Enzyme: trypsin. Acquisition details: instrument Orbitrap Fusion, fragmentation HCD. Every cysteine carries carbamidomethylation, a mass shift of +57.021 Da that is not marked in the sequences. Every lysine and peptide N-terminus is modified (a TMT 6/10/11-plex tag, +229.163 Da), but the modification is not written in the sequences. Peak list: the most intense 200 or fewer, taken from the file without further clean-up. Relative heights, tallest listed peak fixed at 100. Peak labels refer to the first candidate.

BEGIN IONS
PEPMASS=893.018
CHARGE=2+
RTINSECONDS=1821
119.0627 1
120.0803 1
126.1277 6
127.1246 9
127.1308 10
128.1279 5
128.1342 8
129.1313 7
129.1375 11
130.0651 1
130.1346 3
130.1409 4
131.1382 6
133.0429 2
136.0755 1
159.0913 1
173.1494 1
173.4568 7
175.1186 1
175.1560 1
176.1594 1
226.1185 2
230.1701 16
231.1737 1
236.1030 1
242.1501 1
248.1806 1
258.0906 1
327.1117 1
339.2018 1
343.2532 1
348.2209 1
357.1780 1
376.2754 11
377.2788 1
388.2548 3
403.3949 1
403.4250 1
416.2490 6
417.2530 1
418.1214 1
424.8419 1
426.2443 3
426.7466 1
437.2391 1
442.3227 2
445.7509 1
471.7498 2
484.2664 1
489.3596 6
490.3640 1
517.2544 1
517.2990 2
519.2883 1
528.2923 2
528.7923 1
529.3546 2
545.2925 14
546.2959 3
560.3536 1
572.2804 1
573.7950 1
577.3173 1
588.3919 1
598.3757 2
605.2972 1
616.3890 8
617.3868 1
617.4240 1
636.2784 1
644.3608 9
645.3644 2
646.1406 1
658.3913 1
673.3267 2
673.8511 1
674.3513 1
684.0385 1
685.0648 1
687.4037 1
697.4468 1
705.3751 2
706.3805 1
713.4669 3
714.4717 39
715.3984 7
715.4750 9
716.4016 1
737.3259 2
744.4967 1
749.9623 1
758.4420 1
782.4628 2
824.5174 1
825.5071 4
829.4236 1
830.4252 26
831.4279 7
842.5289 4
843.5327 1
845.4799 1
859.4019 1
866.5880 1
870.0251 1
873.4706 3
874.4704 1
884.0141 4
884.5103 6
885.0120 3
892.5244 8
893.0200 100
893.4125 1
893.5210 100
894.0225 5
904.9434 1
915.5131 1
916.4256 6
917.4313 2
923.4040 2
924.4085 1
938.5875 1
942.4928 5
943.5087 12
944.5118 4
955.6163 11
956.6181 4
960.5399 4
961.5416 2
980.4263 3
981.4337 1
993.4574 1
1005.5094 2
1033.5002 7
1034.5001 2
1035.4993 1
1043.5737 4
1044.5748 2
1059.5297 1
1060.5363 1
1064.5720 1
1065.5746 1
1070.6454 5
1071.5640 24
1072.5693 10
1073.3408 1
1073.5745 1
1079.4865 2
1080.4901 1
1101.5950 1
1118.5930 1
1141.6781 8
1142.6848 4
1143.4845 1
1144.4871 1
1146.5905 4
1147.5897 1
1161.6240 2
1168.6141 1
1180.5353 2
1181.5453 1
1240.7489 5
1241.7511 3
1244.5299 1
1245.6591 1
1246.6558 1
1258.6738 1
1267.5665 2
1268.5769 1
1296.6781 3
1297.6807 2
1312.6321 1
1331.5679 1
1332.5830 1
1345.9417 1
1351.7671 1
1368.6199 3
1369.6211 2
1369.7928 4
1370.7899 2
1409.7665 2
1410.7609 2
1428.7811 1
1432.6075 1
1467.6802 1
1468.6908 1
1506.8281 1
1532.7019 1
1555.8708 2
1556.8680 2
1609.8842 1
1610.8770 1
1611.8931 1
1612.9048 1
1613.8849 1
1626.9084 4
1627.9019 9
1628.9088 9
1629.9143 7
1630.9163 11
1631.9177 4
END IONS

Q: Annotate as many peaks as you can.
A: 126.1277 -> reporter ion, 127.1246 -> reporter ion, 127.1308 -> reporter ion, 128.1279 -> reporter ion, 128.1342 -> reporter ion, 129.1313 -> reporter ion, 129.1375 -> reporter ion, 130.1346 -> reporter ion, 130.1409 -> reporter ion, 131.1382 -> reporter ion, 159.0913 -> Imm-W, 226.1185 -> internal-QP, 230.1701 -> whole tag, 231.1737 -> whole tag M+1, 242.1501 -> internal-LQ, 339.2018 -> internal-LQP, 357.1780 -> internal-DLQ, 376.2754 -> y1, 377.2788 -> y1 M+1, 388.2548 -> a1, 416.2490 -> b1, 417.2530 -> b1 M+1, 489.3596 -> y2, 490.3640 -> y2 M+1, 517.2990 -> a2, 545.2925 -> b2, 546.2959 -> b2 M+1, 617.4240 -> y3, 644.3608 -> b3, 645.3644 -> b3 M+1, 687.4037 -> a4, 697.4468 -> y4-NH3, 714.4717 -> y4, 715.3984 -> b4, 715.4750 -> y4 M+1, 716.4016 -> b4 M+1, 825.5071 -> y5-NH3, 830.4252 -> b5, 831.4279 -> b5 M+1, 842.5289 -> y5, 843.5327 -> y5 M+1, 884.0141 -> precursor-H2O^2+, 884.5103 -> precursor-NH3^2+, 885.0120 -> precursor-NH3^2+ M+1, 893.0200 -> precursor^2+, 893.5210 -> precursor^2+ M+1, 894.0225 -> precursor^2+ M+2, 915.5131 -> a6, 938.5875 -> y6-NH3, 943.5087 -> b6, 944.5118 -> b6 M+1, 955.6163 -> y6, 956.6181 -> y6 M+1, 1043.5737 -> a7, 1044.5748 -> a7 M+1, 1070.6454 -> y7, 1071.5640 -> b7, 1072.5693 -> b7 M+1, 1073.5745 -> b7 M+2, 1141.6781 -> y8, 1142.6848 -> y8 M+1, 1168.6141 -> b8, 1240.7489 -> y9, 1241.7511 -> y9 M+1, 1296.6781 -> b9, 1297.6807 -> b9 M+1, 1351.7671 -> y10-H2O, 1369.7928 -> y10, 1370.7899 -> y10 M+1, 1409.7665 -> b10, 1410.7609 -> b10 M+1

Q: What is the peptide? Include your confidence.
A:
1) WEVADLQPQLK, 0.99
Further peaks fit a co-eluting peptide: LVSSPCCIVTSTYGWTANM(ox)ER (3+), giving 175.1186 -> y1, 442.3227 -> b2, 529.3546 -> b3, 616.3890 -> b4, 636.2784 -> y5, 737.3259 -> y6, 873.4706 -> b6, 923.4040 -> y7, 980.4263 -> y8, 1033.5002 -> b7, 1143.4845 -> y9, 1146.5905 -> b8, 1244.5299 -> y10, 1245.6591 -> b9, 1331.5679 -> y11